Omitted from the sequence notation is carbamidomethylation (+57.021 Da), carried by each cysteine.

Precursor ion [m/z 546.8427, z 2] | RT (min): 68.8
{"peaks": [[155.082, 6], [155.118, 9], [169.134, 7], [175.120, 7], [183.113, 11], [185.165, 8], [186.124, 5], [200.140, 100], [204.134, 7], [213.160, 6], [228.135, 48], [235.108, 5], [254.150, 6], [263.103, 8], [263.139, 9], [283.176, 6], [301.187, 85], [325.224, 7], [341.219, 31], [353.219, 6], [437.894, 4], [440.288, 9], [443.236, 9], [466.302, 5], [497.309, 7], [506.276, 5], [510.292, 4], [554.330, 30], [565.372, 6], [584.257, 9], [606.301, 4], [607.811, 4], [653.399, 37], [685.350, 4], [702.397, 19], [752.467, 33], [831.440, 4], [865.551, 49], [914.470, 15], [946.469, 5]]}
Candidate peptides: {"NILVVGPVPGK": "secure, 99%"}
Elemental formula: C51H89N13O13; Share of listed intensity explained: 75%; Backbone bonds with an ion: 7 of 10; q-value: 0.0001; Source protein: Cytochrome f (petA, P23577); Protein positions: 142-152; Organism: Chlamydomonas reinhardtii; Precursor neutral mass: 1091.671 Da; Residues whose order the peaks leave open: N1-I2, P7-V8, G10-K11
Peak annotations: internal GP = 155.08 | internal LV-28 = 185.17 | y2-18 = 186.12 | a2 = 200.14 | y2 = 204.13 | internal LV = 213.16 | b2 = 228.14 | internal VGP = 254.15 | y3-18 = 283.18 | y3 = 301.19 | b3 = 341.22 | internal VVGP = 353.22 | b4 = 440.29 | y5 = 497.31 | y6 = 554.33 | y7 = 653.40 | y8 = 752.47 | y9 = 865.55

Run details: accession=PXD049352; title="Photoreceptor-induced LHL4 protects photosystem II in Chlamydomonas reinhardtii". Organism(s): Chlamydomonas reinhardtii. The digestion used trypsin. The instrument was Orbitrap Exploris 480.